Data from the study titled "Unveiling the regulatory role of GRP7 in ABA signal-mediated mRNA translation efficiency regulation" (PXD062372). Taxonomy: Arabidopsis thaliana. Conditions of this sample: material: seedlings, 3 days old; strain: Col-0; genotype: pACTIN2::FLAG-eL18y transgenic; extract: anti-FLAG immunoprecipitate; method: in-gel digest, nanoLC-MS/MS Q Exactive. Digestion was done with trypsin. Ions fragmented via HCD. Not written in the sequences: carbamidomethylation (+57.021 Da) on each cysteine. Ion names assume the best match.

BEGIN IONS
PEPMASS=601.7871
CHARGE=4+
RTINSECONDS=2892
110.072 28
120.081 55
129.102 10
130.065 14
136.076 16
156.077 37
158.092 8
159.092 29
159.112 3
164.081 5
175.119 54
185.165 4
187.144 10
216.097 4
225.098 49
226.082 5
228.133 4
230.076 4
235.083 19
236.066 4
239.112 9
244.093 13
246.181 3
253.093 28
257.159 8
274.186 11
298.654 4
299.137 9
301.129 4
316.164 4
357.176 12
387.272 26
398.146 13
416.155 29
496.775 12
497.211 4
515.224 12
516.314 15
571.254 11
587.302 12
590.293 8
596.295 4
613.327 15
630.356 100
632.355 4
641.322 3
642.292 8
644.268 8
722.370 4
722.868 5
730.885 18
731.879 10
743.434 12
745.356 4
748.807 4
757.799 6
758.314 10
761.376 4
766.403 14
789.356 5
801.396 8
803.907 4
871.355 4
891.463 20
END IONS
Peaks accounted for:
630.356,y5
120.081,immonium F
175.119,y1
225.098,a2
416.155,b3
253.093,b2
110.072,immonium H
387.272,y3
235.083,b2-H2O
730.885,y12^2
136.076,immonium Y
613.327,y5-NH3
516.314,y4
766.403,y13^2
244.093,int EN
398.146,b3-H2O
743.434,y6
357.176,int INE
515.224,b4
274.186,y2
758.314,b7
257.159,y2-NH3
644.268,b5
158.092,y1-NH3
226.082,int EN-H2O
722.868,y12-NH3^2+i
228.133,int IN
748.807,b14-H2O^2
230.076,int GGD
301.129,int HY
722.370,y12-NH3^2
216.097,int EN-CO
236.066,b2-NH3
497.211,b4-H2O
Best match: N[+0.9840]HYVEGGDAGNRENFINELVR [very strong, 99%]
Modified residues: deamidation on N1
Elemental formula: C102H154N32O36
Theoretical neutral mass: 2403.1203 Da
Precursor error: -0.4 ppm
Explained intensity: 70%
Bonds covered: 13 of 20
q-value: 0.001
Precursor neutral mass: 2403.119 Da